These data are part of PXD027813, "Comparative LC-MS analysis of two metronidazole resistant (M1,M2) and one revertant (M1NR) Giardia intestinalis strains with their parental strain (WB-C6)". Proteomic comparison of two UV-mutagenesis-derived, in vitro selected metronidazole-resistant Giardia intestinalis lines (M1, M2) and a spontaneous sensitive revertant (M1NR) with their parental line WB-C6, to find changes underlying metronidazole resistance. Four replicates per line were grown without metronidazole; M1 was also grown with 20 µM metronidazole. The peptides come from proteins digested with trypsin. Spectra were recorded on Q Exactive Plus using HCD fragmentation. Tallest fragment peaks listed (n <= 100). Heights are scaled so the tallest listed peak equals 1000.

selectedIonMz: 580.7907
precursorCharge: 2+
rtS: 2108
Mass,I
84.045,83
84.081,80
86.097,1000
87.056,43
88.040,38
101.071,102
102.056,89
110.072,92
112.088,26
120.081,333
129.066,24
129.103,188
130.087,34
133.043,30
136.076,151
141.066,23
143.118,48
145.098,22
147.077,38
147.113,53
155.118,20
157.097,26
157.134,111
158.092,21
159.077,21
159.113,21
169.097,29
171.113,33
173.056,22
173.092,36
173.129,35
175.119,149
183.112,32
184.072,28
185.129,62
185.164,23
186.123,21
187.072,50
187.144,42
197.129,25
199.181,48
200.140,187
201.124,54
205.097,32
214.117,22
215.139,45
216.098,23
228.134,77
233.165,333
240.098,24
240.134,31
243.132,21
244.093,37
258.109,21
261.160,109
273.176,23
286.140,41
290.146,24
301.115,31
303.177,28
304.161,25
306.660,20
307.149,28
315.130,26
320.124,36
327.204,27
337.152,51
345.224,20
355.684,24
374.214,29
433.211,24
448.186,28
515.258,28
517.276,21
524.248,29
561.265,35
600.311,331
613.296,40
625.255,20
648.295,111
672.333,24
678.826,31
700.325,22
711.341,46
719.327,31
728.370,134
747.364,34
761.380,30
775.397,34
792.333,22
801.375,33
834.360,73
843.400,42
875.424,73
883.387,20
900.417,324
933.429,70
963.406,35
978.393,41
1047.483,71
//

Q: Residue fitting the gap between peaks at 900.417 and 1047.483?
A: Gap 147.066: phenylalanine (F), residue mass 147.068.

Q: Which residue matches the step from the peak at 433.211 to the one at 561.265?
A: That is a gap of 128.054, so it matches glutamine (Q) (residue mass 128.059).

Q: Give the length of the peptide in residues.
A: Number of residues: 10.

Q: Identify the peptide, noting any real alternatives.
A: IFGDQPEQAR
Confidence: 99%

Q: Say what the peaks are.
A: 175.119 is y1, 374.214 is y3, 600.311 is y5, 728.370 is y6, 843.400 is y7, 900.417 is y8, 1047.483 is y9, 524.248 is y9^2+, 261.160 is b2, 433.211 is b4, 561.265 is b5, 158.092 is y1-NH3, 711.341 is y6-NH3, 355.684 is y6-H2O^2+, 883.387 is y8-NH3, 233.165 is a2, 173.056 is int GD, 205.097 is int FG, 216.098 is int DQ-CO, 240.098 is int EQ-H2O, 244.093 is int DQ, 258.109 is int EQ, 301.115 is int GDQ, 320.124 is int FGD, 448.186 is int FGDQ, 84.045 is imm. E-H2O, 86.097 is imm. L/I, 88.040 is imm. D, 101.071 is imm. Q, 102.056 is imm. E, 112.088 is imm. R-NH3, 120.081 is imm. F

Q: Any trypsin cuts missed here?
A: Count: 0.

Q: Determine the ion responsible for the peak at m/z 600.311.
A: Ion: y5. m/z: 600.311. Corresponds to the last 5 residues (PEQAR), charge 1+.

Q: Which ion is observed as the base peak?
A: m/z: 86.097 | Ion: imm. L/I | Description: the immonium ion of leucine or isoleucine

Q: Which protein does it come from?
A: Uncharacterized protein (GL50803_0016067, A8BHC4, Giardia intestinalis), residues 11 to 20.